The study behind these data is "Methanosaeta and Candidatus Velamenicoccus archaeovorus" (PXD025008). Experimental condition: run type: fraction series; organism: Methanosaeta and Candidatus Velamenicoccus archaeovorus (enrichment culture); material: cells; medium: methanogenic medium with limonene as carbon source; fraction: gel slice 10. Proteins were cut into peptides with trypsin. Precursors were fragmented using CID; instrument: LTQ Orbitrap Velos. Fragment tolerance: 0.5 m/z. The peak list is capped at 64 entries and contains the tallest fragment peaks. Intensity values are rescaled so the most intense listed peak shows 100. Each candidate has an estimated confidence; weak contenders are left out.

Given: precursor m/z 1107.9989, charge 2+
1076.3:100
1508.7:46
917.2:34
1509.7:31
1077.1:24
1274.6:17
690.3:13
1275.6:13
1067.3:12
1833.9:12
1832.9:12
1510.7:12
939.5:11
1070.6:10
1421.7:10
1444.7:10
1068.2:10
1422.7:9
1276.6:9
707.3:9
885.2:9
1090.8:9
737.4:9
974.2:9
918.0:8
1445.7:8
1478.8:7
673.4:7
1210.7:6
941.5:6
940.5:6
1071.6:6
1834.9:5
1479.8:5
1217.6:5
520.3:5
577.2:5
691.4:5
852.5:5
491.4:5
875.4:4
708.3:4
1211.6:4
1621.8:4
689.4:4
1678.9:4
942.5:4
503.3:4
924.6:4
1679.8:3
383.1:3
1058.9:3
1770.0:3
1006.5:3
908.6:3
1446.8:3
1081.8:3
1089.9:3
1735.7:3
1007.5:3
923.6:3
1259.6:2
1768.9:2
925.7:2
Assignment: GPNNPGGISFGFMSDM(ox)VQTSR - 99%
PTMs: oxidation on M16
Chemical formula: C93H143N27O32S2
Share of listed intensity explained: 56%
Bonds covered: 14 of 20
Order taken from the database: G1-N3, M16-V17, Q18-R21
Annotation:
| m/z | ion |
|---|---|
| 491.4 | y4 |
| 737.4 | y6 +M(ox)V |
| 852.5 | y7 +D |
| 939.5 | y8 +S |
| 1070.6 | y9 +M |
| 1217.6 | y10 +F |
| 1274.6 | y11 +G |
| 1421.7 | y12 +F |
| 1508.7 | y13 +S |
| 1621.8 | y14 +I |
| 1678.9 | y15 +G |
| 1735.7 | y16 +G |
| 1832.9 | y17 +P |
| 917.2 | y17(2+) |
| 974.2 | y18(2+) +N |
| 383.1 | b4 |
| 707.3 | b8 |
| 941.5 | b10 +SF |
| 1478.8 | b15 |
| 520.3 | b6-NH3 |
| 577.2 | b7-NH3 |
| 689.4 | b8-H2O |
| 690.3 | b8-NH3 |
| 923.6 | b10-H2O |
| 924.6 | b10-NH3 |
| 1259.6 | b13-NH3 |
| 691.4 | b8-NH3 13C |
| 708.3 | b8 13C |
| 925.7 | b10-NH3 13C |
| 940.5 | y8 13C |
| 942.5 | b10 13C |
| 1071.6 | y9 13C |
| 1275.6 | y11 13C |
| 1422.7 | y12 13C |
| 1479.8 | b15 13C |
| 1509.7 | y13 13C |
| 1679.8 | y15 13C |
| 1833.9 | y17 13C |